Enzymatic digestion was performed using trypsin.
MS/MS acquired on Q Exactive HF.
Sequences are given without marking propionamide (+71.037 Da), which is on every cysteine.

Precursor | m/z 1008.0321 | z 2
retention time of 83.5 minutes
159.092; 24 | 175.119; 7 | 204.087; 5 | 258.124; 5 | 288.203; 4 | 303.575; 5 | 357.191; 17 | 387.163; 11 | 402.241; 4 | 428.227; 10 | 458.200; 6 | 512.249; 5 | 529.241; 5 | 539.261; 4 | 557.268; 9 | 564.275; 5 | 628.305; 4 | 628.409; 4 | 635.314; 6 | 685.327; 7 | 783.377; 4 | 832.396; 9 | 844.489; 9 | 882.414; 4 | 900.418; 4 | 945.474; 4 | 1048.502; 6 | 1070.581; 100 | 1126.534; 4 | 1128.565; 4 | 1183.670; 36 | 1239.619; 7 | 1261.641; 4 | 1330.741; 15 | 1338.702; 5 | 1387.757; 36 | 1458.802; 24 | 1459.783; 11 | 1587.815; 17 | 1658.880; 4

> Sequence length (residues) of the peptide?
Residues: 18.

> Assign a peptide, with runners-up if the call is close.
{"AVWAEAGFLPESELLNLR": "very high, 99%"}

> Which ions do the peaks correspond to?
159.092 is immonium W, 175.119 is y1, 258.124 is int. WA, 288.203 is y2, 357.191 is b3, 387.163 is int. WAE, 402.241 is y3, 428.227 is b4, 458.200 is int. WAEA, 539.261 is b5-H2O, 557.268 is b5, 628.305 is b6, 628.409 is y5, 685.327 is b7, 832.396 is b8, 844.489 is y7, 945.474 is b9, 1070.581 is y9, 1183.670 is y10, 1330.741 is y11, 1387.757 is y12, 1458.802 is y13, 1587.815 is y14, 1658.880 is y15